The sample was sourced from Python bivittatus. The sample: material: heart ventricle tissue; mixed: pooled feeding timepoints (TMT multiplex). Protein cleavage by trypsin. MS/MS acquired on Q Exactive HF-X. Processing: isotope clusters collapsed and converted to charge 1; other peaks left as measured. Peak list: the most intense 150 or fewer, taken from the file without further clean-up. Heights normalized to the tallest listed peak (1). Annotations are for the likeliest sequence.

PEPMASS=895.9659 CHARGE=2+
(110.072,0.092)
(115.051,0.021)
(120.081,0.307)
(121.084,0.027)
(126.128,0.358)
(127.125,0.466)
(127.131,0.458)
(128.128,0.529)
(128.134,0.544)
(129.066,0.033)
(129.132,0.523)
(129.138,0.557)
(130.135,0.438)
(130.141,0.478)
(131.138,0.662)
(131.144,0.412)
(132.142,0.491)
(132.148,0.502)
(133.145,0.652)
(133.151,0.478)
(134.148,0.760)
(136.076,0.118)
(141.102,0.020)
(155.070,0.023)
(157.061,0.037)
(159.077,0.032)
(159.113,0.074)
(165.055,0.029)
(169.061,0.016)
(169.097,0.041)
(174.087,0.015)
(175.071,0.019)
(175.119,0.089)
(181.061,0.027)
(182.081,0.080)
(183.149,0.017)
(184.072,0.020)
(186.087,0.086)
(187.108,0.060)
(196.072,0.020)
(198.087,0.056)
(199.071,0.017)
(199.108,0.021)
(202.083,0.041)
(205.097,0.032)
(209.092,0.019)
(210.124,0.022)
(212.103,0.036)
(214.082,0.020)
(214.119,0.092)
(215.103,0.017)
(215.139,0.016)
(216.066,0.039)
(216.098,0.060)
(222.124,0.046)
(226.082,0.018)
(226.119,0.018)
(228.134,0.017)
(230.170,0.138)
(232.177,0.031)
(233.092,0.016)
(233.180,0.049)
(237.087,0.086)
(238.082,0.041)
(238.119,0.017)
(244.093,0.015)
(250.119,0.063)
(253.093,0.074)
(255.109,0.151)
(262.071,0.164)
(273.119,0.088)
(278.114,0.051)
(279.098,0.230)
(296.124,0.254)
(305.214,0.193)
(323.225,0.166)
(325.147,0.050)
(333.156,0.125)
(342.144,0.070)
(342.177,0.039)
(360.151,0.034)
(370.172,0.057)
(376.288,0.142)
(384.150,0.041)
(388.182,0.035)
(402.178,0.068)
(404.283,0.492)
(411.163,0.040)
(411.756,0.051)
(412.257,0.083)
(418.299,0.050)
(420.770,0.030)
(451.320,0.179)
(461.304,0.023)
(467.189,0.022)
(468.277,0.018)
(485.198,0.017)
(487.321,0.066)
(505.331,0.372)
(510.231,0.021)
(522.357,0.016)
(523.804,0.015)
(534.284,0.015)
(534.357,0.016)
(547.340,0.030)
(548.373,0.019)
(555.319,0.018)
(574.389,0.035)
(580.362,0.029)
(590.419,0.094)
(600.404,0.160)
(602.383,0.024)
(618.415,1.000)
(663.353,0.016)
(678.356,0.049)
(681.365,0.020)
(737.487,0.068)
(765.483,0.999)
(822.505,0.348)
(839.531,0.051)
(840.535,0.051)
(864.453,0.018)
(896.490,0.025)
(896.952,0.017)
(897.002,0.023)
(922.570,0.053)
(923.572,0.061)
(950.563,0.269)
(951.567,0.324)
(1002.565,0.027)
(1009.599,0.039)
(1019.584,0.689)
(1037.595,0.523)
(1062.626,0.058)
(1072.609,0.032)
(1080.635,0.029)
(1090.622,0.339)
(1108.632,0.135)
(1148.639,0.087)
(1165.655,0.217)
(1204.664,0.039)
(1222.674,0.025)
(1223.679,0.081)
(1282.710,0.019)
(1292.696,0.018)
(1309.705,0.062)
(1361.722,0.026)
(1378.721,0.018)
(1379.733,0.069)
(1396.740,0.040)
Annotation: y1 182.081, y2 296.124, b1 404.283, b2 505.331, b3 618.415, b4 765.483, b5 822.505, b6 950.563, b7 1037.595, b8 1108.632, b9 1165.655, b10 1222.674, b11 1309.705, b12 1396.740, y2-18 278.114, y2-17 279.098, b2-18 487.321, b3-18 600.404, b7-18 1019.584, b8-18 1090.622, b10-18 1204.664, b12-18 1378.721, a1 376.288, a3 590.419, a4 737.487, a6 922.570, a7 1009.599, a8 1080.635, int. GG 115.051, int. AG 129.066, int. SS-18 157.061, int. SA 159.077, int. SV-28 159.113, int. SV-18 169.097, int. SS 175.071, int. GGS-18 184.072, int. GQ 186.087, int. SV 187.108, int. QS-18 198.087, int. GGS 202.083, int. FG 205.097, int. VN 214.119, int. TI 215.139, int. QS 216.098, int. GQS-18 255.109, int. GQS 273.119, int. FGQ 333.156, int. SSVN 388.182, imm F 120.081, imm Y 136.076, tag ion 305.214, reporter ion 126.128, reporter ion 127.125, reporter ion 127.131, reporter ion 128.128, reporter ion 128.134, reporter ion 129.132, reporter ion 129.138, reporter ion 130.135, reporter ion 130.141, reporter ion 131.138, reporter ion 131.144, reporter ion 132.142, reporter ion 132.148, reporter ion 133.145, reporter ion 133.151, reporter ion 134.148, imm F 13C 121.084, a6 13C 923.572, b6 13C 951.567
Rank 1: [+304.2071]-VTIFGQSAGGSSVNY - 99%
Molecular formula: C73[13C]7H124N18[15N]2O26 | Matched intensity: 84% | Protein match: Carboxylic ester hydrolase (LOC103053034, A0A9F2RCQ7) | Organism: Python bivittatus | Measured neutral mass: 1789.917 Da | Order not fixed by the main ion series: none